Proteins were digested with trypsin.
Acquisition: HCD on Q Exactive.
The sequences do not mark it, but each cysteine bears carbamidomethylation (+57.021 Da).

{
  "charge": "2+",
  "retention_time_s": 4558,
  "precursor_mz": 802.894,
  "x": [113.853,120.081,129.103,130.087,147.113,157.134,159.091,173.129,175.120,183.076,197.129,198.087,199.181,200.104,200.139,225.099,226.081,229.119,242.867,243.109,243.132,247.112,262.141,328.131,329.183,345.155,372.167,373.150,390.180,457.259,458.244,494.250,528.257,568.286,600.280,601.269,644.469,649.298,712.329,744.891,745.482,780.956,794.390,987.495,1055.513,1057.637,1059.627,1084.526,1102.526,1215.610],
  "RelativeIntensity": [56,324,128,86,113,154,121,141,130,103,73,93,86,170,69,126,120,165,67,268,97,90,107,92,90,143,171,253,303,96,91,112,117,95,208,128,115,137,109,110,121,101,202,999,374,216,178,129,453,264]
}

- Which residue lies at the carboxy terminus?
  Residue: lysine (K).

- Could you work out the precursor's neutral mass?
  1603.773 Da, calculated as (m/z − 1.00728) × 2.

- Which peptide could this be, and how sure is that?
  QNFIDPLQNLCDK
Certainty: 99%
Competing matches: n/a

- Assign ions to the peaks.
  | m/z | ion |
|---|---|
| 120.08 | immonium F |
| 129.10 | y1-H2O |
| 130.09 | y1-NH3 |
| 147.11 | y1 |
| 225.10 | b2-H2O |
| 226.08 | b2-NH3 |
| 229.12 | ID internal |
| 243.11 | b2 |
| 262.14 | y2 |
| 372.17 | b3-H2O |
| 373.15 | b3-NH3 |
| 390.18 | b3 |
| 494.25 | y8++ |
| 600.28 | b5-H2O |
| 601.27 | b5-NH3 |
| 649.30 | y5 |
| 794.39 | precursor-NH3++ |
| 987.50 | y8 |
| 1084.53 | y9-H2O |
| 1102.53 | y9 |
| 1215.61 | y10 |

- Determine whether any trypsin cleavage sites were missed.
  No, none.

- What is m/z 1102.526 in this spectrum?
  What appears at m/z 1102.526 is y9, namely the last 9 residues (DPLQNLCDK), charge 1+.